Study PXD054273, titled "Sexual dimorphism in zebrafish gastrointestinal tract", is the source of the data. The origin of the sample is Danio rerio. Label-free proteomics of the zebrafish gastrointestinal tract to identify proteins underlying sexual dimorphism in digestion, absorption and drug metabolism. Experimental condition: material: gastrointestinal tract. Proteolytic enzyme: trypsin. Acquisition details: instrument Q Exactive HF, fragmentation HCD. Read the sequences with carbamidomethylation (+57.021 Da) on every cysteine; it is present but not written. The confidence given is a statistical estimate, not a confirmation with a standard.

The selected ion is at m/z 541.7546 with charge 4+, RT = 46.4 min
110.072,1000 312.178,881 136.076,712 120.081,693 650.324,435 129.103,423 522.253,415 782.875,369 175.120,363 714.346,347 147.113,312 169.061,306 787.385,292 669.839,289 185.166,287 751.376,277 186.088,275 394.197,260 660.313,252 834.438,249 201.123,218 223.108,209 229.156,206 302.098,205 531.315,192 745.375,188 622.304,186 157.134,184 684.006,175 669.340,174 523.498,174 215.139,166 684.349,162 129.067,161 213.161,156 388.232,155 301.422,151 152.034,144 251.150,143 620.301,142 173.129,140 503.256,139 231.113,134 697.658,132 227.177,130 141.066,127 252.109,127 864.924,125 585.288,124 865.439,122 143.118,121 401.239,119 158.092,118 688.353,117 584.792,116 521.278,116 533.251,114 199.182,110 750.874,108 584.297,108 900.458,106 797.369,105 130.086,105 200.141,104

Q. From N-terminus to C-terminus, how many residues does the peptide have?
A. Length: 19 residues.

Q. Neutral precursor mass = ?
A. Multiplying (m/z − 1.00728) by 4 gives a neutral mass of 2162.989 Da.

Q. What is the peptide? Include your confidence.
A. GQDDAIHGGHFEIHFDNVR
How sure: firm, 99%
Competing matches: none in contention

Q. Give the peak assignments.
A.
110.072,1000 [H immonium] 312.178,881 [unknown] 136.076,712 [unknown] 120.081,693 [F immonium] 650.324,435 [y5] 129.103,423 [unknown] 522.253,415 [y13^3+] 782.875,369 [y13^2+] 175.120,363 [y1] 714.346,347 [y12^2+] 147.113,312 [unknown] 169.061,306 [b2-NH3] 787.385,292 [y6] 669.839,289 [unknown] 185.166,287 [unknown] 751.376,277 [unknown] 186.088,275 [b2] 394.197,260 [y6^2+] 660.313,252 [y17^3+] 834.438,249 [unknown] 201.123,218 [unknown] 223.108,209 [unknown] 229.156,206 [unknown] 302.098,205 [internal DDA] 531.315,192 [unknown] 745.375,188 [unknown] 622.304,186 [unknown] 157.134,184 [unknown] 684.006,175 [unknown] 669.340,174 [unknown] 523.498,174 [unknown] 215.139,166 [unknown] 684.349,162 [unknown] 129.067,161 [unknown] 213.161,156 [unknown] 388.232,155 [y3] 301.422,151 [unknown] 152.034,144 [unknown] 251.150,143 [unknown] 620.301,142 [unknown] 173.129,140 [unknown] 503.256,139 [y4] 231.113,134 [unknown] 697.658,132 [unknown] 227.177,130 [unknown] 141.066,127 [unknown] 252.109,127 [internal HGG] 864.924,125 [unknown] 585.288,124 [unknown] 865.439,122 [unknown] 143.118,121 [unknown] 401.239,119 [unknown] 158.092,118 [a2] 688.353,117 [unknown] 584.792,116 [unknown] 521.278,116 [unknown] 533.251,114 [unknown] 199.182,110 [unknown] 750.874,108 [unknown] 584.297,108 [unknown] 900.458,106 [unknown] 797.369,105 [unknown] 130.086,105 [unknown] 200.141,104 [unknown]

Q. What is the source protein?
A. Acyl-CoA dehydrogenase family member 11 (acad11, Q7ZVN9), residues 578 to 596.

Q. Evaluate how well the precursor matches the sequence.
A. The error is +0.5 ppm relative to the theoretical m/z of 541.7543.

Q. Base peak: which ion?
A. m/z 110.072 is assigned as H immonium, that is, the immonium ion of histidine.

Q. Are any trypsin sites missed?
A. Count: 0.